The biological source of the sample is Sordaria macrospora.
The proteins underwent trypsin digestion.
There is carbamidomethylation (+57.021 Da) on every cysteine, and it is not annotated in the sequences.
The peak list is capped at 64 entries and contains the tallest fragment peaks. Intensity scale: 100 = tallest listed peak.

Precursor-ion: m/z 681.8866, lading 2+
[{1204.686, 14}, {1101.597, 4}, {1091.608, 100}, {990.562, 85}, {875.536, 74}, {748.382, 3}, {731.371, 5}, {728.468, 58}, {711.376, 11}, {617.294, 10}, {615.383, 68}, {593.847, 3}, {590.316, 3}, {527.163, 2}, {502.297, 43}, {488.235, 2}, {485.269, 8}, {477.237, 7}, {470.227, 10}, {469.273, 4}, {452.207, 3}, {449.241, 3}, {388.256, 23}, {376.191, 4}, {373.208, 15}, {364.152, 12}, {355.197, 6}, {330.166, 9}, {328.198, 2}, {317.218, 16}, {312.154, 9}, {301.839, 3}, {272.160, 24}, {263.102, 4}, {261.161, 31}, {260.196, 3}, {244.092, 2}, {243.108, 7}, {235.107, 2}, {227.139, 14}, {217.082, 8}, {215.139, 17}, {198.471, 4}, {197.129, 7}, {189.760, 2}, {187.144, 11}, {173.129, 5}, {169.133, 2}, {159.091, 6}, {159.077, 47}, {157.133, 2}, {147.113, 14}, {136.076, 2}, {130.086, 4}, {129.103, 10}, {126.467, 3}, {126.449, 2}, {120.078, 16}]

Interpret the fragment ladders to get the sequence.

The neutral mass is 1361.759 Da for the 2+ precursor at m/z 681.8866.

Start at 19.018 (water plus a proton) and follow the y series from the C-terminus:
y1 147.113: +128.095 = K
y2 260.196: +113.083 = L/I
y3 317.218: +57.022 = G
y4 388.256: +71.038 = A
y5 502.297: +114.041 = N
y6 615.383: +113.086 = L/I
y7 728.468: +113.085 = L/I
y8 875.536: +147.068 = F
y9 990.562: +115.026 = D
y10 1091.608: +101.046 = T
y11 1204.686: +113.078 = L/I
Difference between MH+ and the last y ion: 158.08 = a mass that would fit A + S, or G + T

b fragments, read from the N-terminus, starting with one proton (1.007):
b2 159.077: +158.070 = a mass that would fit A + S, or G + T
b3 272.160: +113.083 = L/I
b4 373.208: +101.048 = T
b5 488.235: +115.027 = D
b7 748.382: +260.147 = a mass that would fit F + L/I

Together the steps give <gap 158.070>LTDFLLNAGLK, with each open stretch written as its mass. Read L as L or I.

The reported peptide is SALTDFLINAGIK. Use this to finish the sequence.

- SA: calculated 158.069, observed 158.070
Total: 1361.755 Da calculated, 1361.759 Da from the precursor.

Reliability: 99%
What each peak is:
120.078 → imm F
129.103 → y1-H2O
130.086 → y1-NH3
147.113 → y1
159.077 → b2
187.144 → internal LT-CO
197.129 → internal LT-H2O
215.139 → internal LT
217.082 → internal TD
235.107 → internal DF-CO
243.108 → internal NAG
260.196 → y2
261.161 → internal FL
263.102 → internal DF
272.160 → b3
312.154 → internal LTD-H2O
317.218 → y3
330.166 → internal LTD
355.197 → b4-H2O
364.152 → internal TDF
373.208 → b4
388.256 → y4
470.227 → b5-H2O
477.237 → internal LTDF
485.269 → y5-NH3
488.235 → b5
502.297 → y5
593.847 → y11-H2O 2+
615.383 → y6
617.294 → b6-H2O
728.468 → y7
748.382 → b7
875.536 → y8
990.562 → y9
1091.608 → y10
1204.686 → y11